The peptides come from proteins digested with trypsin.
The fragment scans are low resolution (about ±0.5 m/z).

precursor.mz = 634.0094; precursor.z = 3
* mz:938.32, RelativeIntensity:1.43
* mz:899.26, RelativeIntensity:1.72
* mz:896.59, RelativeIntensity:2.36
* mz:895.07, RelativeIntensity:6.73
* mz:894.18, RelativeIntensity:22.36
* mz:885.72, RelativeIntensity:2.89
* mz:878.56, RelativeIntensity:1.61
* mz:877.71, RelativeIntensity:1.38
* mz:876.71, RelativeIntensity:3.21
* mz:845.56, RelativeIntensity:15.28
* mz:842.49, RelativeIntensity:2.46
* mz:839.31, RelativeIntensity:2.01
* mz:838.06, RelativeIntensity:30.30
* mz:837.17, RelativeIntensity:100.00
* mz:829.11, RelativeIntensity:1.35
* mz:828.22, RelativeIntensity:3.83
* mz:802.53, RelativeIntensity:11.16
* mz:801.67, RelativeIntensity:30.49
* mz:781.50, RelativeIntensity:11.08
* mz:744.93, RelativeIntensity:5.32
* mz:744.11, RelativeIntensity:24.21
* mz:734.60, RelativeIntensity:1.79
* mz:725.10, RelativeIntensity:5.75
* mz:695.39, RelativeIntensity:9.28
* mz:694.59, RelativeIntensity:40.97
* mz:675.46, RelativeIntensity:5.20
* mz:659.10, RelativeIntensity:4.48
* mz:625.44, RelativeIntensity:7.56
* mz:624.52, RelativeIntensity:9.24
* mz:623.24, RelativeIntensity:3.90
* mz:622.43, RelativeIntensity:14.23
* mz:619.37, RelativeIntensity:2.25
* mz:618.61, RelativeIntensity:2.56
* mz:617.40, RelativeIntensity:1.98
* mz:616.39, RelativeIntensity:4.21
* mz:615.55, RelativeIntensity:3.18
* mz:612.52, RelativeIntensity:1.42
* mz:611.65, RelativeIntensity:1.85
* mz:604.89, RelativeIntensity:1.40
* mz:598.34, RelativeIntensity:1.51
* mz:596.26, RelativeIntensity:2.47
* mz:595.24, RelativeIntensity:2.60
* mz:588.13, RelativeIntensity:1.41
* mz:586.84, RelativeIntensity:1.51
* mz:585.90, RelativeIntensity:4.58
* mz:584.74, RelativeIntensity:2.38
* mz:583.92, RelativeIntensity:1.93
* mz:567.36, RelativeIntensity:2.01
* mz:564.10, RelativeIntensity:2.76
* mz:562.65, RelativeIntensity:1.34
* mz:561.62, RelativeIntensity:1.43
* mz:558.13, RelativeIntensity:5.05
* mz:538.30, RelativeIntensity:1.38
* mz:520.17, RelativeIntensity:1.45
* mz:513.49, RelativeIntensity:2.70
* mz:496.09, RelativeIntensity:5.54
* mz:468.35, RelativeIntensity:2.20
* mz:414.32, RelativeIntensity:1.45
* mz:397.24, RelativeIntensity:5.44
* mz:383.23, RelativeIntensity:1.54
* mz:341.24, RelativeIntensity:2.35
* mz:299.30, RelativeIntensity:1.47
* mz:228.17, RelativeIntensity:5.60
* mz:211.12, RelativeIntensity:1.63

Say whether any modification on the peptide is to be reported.
No.

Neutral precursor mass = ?
With 1.00728 as the proton mass, (m/z − 1.00728) × 3 = 1899.006 Da.

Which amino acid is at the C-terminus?
Arginine, symbol R.

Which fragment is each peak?
228.17 = b2; 567.36 = b6-NH3; 659.10 = y11^2; 694.59 = y12^2; 744.11 = y13^2; 801.67 = y14^2; 837.17 = y15^2; 894.18 = y16^2

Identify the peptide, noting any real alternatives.
LNADVAQISIDKNTLER
Conf.: almost certain, 99%
Other possibilities: none found

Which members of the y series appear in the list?
y11, y12, y13, y14, y15 and y16.

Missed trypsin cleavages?
The peptide has 1, after K12.

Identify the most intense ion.
Identity of m/z 837.17: y15^2 - the last 15 residues (ADVAQISIDKNTLER), charge 2+.